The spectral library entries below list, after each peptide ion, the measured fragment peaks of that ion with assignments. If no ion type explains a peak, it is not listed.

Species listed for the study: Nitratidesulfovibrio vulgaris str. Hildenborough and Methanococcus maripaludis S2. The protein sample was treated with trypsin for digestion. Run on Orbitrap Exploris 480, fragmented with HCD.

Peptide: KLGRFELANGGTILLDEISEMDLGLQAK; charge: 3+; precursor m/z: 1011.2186
120.08 (713) [immonium F]
129.10 (3001) [y1-18]
218.15 (1149) [y2]
329.18 (853) [y3-17]
346.21 (1474) [y3]
358.16 (974) [internal LDE]
459.29 (1044) [y4]
471.25 (956) [internal LLDE]
516.32 (2828) [y5]
572.32 (1166) [b11(2+)]
613.84 (3371) [b12-18(2+)]
622.84 (5890) [b12(2+)]
629.40 (2868) [y6]
670.38 (3845) [b13-18(2+)]
679.39 (7539) [b13(2+)]
735.93 (7575) [b14(2+)]
744.43 (2181) [y7]
783.95 (875) [b15-17(2+)]
792.47 (3304) [b15(2+)]
844.50 (1081) [b7]
849.98 (4830) [b16(2+)]
875.47 (2658) [y8]
906.00 (1271) [b17-17(2+)]
914.51 (4873) [b17(2+)]
962.52 (698) [b18-17(2+)]
971.05 (2319) [b18(2+)]
1004.52 (2851) [y9]
1005.20 (717) [precursor-18(3+)]
1014.55 (742) [b19(2+)]
1029.59 (1228) [b9]
1079.08 (730) [b20(2+)]
1091.54 (9999) [y10]
1202.13 (723) [b22(2+)]
1204.63 (3411) [y11]
1244.69 (1013) [b12]
1258.66 (906) [b23(2+)]
1333.68 (1933) [y12]
1357.77 (1673) [b13]
1448.70 (4365) [y13]
1470.86 (986) [b14]
1561.78 (2767) [y14]
1674.87 (886) [y15]
Probability: 99%

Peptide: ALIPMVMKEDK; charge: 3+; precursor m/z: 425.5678
104.05 (399) [immonium M]
129.10 (1515) [y1-18]
130.09 (392) [y1-17]
147.11 (705) [y1]
157.13 (5024) [a2]
183.15 (460) [internal IP-28]
185.13 (2386) [b2]
199.18 (815) [internal LI-28]
201.11 (2138) [internal PM-28]
203.12 (239) [internal MV-28]
211.14 (345) [internal IP]
227.18 (192) [internal LI]
229.10 (1954) [internal PM]
231.12 (247) [internal MV]
244.13 (113) [y2-18]
260.14 (415) [y4(2+)]
262.14 (870) [y2]
326.50 (186) [y8(3+)]
328.17 (817) [internal PMV]
342.18 (111) [internal IPM]
373.17 (371) [y3-18]
391.18 (456) [y3]
440.72 (558) [y7(2+)]
459.21 (259) [internal PMVM]
480.24 (530) [y8-18(2+)]
488.25 (287) [internal VMKE]
489.24 (9999) [y8(2+)]
501.27 (234) [y4-18]
504.21 (180) [internal MKED]
519.28 (923) [y4]
545.79 (866) [y9(2+)]
587.31 (155) [internal PMVMK]
593.82 (221) [y10-17(2+)]
632.31 (250) [y5-18]
650.32 (2001) [y5]
716.35 (424) [internal PMVMKE]
731.38 (367) [y6-18]
749.39 (3740) [y6]
862.41 (258) [y7-18]
880.43 (3257) [y7]
959.47 (136) [y8-18]
977.48 (1532) [y8]
Probability: 99%

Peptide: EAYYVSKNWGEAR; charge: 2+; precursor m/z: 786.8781
136.08 (4565) [immonium Y]
173.09 (738) [a2]
175.12 (584) [y1]
183.08 (431) [b2-18]
201.09 (1901) [b2]
216.13 (265) [internal SK]
235.14 (368) [internal YV-28]
246.16 (1439) [y2]
263.14 (174) [internal YV]
299.14 (754) [internal YY-28]
327.13 (811) [internal YY]
346.14 (851) [b3-18]
364.15 (3904) [b3]
375.20 (178) [y3]
398.17 (303) [internal AYY]
432.22 (818) [y4]
474.24 (653) [y8(2+)]
499.22 (976) [a4]
509.20 (668) [b4-18]
523.77 (779) [y9(2+)]
527.21 (1383) [b4]
598.29 (364) [a5]
605.31 (2404) [y10(2+)]
618.30 (1154) [y5]
626.28 (422) [b5]
678.33 (212) [y11-17(2+)]
686.84 (2595) [y11(2+)]
715.32 (220) [y6-17]
722.36 (936) [y12(2+)]
732.34 (3326) [y6]
777.87 (3115) [precursor-18(2+)]
860.44 (2009) [y7]
929.46 (299) [y8-18]
930.45 (503) [y8-17]
947.47 (9999) [y8]
955.45 (217) [b8]
1029.52 (288) [y9-17]
1046.54 (5725) [y9]
1209.60 (3056) [y10]
1327.60 (175) [b11]
1372.67 (722) [y11]
Probability: 99%

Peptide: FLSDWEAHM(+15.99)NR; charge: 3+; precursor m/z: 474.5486
104.05 (194) [immonium M]
110.07 (402) [immonium H]
120.08 (9999) [immonium F]
159.09 (2929) [immonium W]
175.07 (211) [internal SD-28]
175.12 (388) [y1]
201.12 (267) [internal LS]
203.07 (342) [internal SD]
233.17 (4470) [a2]
255.13 (166) [y4-64(2+)]
261.16 (712) [b2]
274.12 (289) [internal DW-28]
287.13 (250) [y4(2+)]
289.16 (434) [y2]
290.65 (241) [y5-64(2+)]
302.11 (231) [internal DW]
322.65 (398) [y5(2+)]
355.17 (168) [y6-64(2+)]
371.14 (240) [internal SDW-18]
372.20 (592) [y3-64]
378.17 (192) [y6-18(2+)]
387.17 (405) [y6(2+)]
389.15 (673) [internal SDW]
436.20 (753) [y3]
448.21 (752) [y7-64(2+)]
471.70 (474) [y7-17(2+)]
480.21 (1555) [y7(2+)]
505.73 (347) [y8-64(2+)]
509.26 (1160) [y4-64]
518.19 (448) [internal SDWE]
537.73 (644) [y8(2+)]
549.24 (1938) [y9-64(2+)]
572.24 (460) [y9-18(2+)]
573.26 (1612) [y4]
580.30 (1919) [y5-64]
581.24 (2751) [y9(2+)]
605.78 (292) [y10-64(2+)]
637.78 (545) [y10(2+)]
644.29 (2285) [y5]
709.34 (1393) [y6-64]
773.34 (1516) [y6]
895.42 (438) [y7-64]
959.41 (373) [y7]
Probability: 99%